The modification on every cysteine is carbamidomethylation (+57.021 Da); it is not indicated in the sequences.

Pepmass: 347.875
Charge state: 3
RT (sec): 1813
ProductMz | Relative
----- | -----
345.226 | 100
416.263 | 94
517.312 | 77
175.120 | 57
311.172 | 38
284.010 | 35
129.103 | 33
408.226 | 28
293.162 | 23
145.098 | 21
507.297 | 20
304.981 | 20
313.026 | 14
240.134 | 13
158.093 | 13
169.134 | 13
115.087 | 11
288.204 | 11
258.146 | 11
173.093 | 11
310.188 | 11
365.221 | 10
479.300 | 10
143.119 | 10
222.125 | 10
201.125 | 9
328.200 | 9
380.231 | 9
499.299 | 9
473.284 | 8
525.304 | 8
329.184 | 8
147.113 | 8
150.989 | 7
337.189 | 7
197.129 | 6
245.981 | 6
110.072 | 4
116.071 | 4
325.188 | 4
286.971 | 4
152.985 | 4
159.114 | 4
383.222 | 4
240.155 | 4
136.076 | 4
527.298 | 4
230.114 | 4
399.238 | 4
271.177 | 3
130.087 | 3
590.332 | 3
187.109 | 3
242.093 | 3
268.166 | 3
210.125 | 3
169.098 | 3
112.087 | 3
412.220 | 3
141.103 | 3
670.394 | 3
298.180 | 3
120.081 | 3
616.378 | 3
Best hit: Q(+0.98)KAPVTAGLR, probability 99%
Theoretical neutral mass: 1040.5978 Da; Backbone bonds with an ion: 8 of 9; Order not fixed by the main ion series: Q1-K2
Labelled peaks: {"345.226": "y3+", "416.263": "y4+", "517.312": "y5+", "175.120": "y1+", "311.172": "b3-H2O+", "408.226": "b4-H2O+", "145.098": "internal TA-CO", "507.297": "b5-H2O+", "240.134": "b2-H2O+", "158.093": "y1-NH3+", "169.134": "internal PV-CO", "288.204": "y2+", "258.146": "b2+", "173.093": "internal TA", "201.125": "internal VT", "328.200": "y3-NH3+", "499.299": "y5-H2O+", "525.304": "b5+", "329.184": "b3+", "197.129": "internal PV", "230.114": "internal TAG", "399.238": "y4-NH3+", "271.177": "y2-NH3+", "268.166": "internal APV", "169.098": "internal AP", "112.087": "immonium R-NH3", "141.103": "internal AP-CO", "298.180": "internal PVT", "616.378": "y6+"}

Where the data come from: Sample species: Homo sapiens. enzyme=trypsin. Fragmentation: HCD.